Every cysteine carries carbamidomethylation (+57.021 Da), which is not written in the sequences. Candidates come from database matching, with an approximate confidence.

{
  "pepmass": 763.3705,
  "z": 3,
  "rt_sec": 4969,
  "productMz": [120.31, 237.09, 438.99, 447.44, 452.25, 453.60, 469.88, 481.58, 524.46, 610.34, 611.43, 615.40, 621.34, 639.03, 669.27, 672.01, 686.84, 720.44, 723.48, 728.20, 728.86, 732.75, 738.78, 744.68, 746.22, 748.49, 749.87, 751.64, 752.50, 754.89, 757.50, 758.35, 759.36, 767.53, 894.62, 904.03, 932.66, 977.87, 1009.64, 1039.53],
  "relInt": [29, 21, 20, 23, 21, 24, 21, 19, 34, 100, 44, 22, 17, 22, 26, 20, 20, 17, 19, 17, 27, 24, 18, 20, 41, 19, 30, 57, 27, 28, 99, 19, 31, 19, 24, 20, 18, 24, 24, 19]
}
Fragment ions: 120.31 is F immonium, 452.25 is y3, 610.34 is y5, 611.43 is y5 iso1, 723.48 is y6, 728.86 is y13^2+, 746.22 is b14-H2O^2+, 754.89 is b14^2+, 757.50 is precursor-H2O^3+, 894.62 is y8, 932.66 is b9, 1009.64 is y9
Ranking: {"ALQNAGYDVLSFDNGLSAYNR": 0.90}
Monoisotopic mass: 2287.0869 Da; Mass error: +1.2 ppm; Explained intensity: 42%; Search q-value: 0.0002; Source protein: Response regulator (BK022_11570, A0A1S1P663); Protein's organism: Methylorubrum extorquens; Neutral mass: 2287.090 Da

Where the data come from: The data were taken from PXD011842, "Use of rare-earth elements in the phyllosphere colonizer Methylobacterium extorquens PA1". Taxon: Methylorubrum extorquens PA1. Sample details: strain: PA1; material: bacterial cells; setting: in planta (Arabidopsis thaliana phyllosphere). The enzyme used for digestion was trypsin. Data were collected with HCD fragmentation on Orbitrap Fusion. Fragments were measured at unit resolution, so match them within 0.5 m/z.